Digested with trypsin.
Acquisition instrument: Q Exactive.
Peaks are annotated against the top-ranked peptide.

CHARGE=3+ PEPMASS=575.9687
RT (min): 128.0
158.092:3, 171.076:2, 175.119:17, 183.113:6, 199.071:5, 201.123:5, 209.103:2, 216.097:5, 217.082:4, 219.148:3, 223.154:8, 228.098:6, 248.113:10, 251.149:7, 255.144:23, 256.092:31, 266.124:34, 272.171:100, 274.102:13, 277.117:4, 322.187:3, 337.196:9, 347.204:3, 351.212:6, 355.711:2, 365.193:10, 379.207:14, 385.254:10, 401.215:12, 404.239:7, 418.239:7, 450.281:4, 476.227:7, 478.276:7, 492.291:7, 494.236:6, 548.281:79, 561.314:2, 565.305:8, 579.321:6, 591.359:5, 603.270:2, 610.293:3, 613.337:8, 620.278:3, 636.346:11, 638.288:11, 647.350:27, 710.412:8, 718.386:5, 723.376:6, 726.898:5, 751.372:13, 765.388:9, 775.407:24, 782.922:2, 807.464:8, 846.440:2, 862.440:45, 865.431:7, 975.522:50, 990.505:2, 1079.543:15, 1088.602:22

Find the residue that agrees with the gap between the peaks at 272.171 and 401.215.
A gap of 129.044 fits glutamate (E), residue mass 129.043.

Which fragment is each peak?
y1 +R 175.119 | y2 +P 272.171 | y3 +E 401.215 | y4 +F 548.281 | y5 +V 647.350 | y6 +A 718.386 | y7 +G 775.407 | y8 +S 862.440 | y9 +L 975.522 | y10 +I 1088.602 | y11²⁺ +H 613.337 | y14²⁺ +VGA 726.898 | b3 +GSE 274.102 | b7 638.288 | b8 +I 751.372 | b12 1079.543 | y1-NH3 158.092 | y2-NH3 255.144 | b3-H2O 256.092 | b7-H2O 620.278 | b9-H2O 846.440 | b11-H2O 990.505 | a7 610.293 | a8 723.376 | internal LS-H2O 183.113 | internal SE-H2O 199.071 | internal LS 201.123 | internal AH 209.103 | internal SGA 216.097 | internal SE 217.082 | internal HI-CO 223.154 | internal HI 251.149 | internal GAH 266.124 | internal FE 277.117 | internal AHI 322.187 | internal VGAH 365.193 | internal GAHI 379.207

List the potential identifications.
GSEVGAHILSGAVFEPR (prob. 99%)
Probably co-isolated: GINTHGLDGVEAFAATR (3+, m/z 576.96): y3 347.204 | y4 418.239 | y5 565.305 | y6 636.346 | y7 765.388